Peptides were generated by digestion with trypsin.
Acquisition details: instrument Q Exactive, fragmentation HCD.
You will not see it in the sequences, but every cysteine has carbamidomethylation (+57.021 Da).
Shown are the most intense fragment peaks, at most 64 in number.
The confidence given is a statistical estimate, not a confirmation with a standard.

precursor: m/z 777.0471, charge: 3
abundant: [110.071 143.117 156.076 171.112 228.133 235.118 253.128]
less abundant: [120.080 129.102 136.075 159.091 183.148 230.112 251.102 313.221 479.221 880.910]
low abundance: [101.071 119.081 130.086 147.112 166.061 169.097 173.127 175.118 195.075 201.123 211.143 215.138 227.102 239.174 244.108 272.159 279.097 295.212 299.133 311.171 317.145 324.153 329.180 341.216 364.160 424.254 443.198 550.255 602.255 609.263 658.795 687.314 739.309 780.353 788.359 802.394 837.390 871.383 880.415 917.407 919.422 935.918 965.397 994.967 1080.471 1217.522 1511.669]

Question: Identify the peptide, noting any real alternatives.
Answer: GLGITQSLGWVHYETHAPEPH (99%)

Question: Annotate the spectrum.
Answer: imm Q (101.07), imm H (110.07), imm Y (136.08), a(2) (143.12), y(1) (156.08), imm W (159.09), AP internal (169.10), b(2) (171.11), SL-CO internal (173.13), SL internal (201.12), IT internal (215.14), PE internal (227.10), b(3) (228.13), TQ internal (230.11), y(2)-H2O (235.12), GW internal (244.11), y(2) (253.13), GIT internal (272.16), TQS-H2O internal (299.13), QSL-H2O internal (311.17), a(4) (313.22), TQS internal (317.15), PEP internal (324.15), QSL internal (329.18), b(4) (341.22), y(3)-H2O (364.16), b(5)-H2O (424.25), y(4) (479.22), y(5) (550.26), y(10)^2+ (609.26), y(11)^2+ (658.80), y(6) (687.31), y(13)^2+ (780.35), y(7) (788.36), y(15)^2+ (880.42), y(15)^2+ iso1 (880.91), y(8) (917.41), y(16)-NH3^2+ (935.92), y(17)^2+ (994.97), y(9) (1080.47), y(10) (1217.52)

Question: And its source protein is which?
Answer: Cyclin-dependent kinases regulatory subunit (DASC09_017630, A0AAV5QJW8, Saccharomycopsis crataegensis), residues 71 to 91.

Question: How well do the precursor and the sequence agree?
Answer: theoretical_mz=777.0502; error=-4.0 ppm.

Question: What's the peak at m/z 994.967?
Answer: m/z 994.967 represents y(17)^2+, namely the last 17 residues (TQSLGWVHYETHAPEPH), charge 2+.